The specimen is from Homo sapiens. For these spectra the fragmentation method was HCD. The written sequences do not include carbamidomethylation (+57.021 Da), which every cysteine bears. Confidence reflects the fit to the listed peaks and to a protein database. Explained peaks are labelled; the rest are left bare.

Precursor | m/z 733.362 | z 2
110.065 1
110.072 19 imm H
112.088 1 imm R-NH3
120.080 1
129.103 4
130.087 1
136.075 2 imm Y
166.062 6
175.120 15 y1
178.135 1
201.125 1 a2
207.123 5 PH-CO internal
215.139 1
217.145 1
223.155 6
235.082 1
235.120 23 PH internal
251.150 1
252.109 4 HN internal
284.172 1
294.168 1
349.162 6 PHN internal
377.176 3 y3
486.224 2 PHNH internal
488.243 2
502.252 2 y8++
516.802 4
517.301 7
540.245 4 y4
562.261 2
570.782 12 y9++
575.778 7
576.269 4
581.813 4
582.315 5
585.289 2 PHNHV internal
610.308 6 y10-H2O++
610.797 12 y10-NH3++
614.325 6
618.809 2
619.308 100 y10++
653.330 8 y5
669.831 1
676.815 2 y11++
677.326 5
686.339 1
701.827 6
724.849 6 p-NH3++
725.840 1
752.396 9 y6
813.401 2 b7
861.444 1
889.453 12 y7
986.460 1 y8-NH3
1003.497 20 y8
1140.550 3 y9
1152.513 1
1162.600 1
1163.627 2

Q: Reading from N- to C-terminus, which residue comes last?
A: That is arginine (R).

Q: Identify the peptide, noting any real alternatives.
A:
1. LDPHNHVLYSN(deam)R: secure, 99%

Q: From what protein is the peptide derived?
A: Stress-induced-phosphoprotein 1 (STIP1, P31948), residues 33 to 44.

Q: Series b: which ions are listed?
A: b7.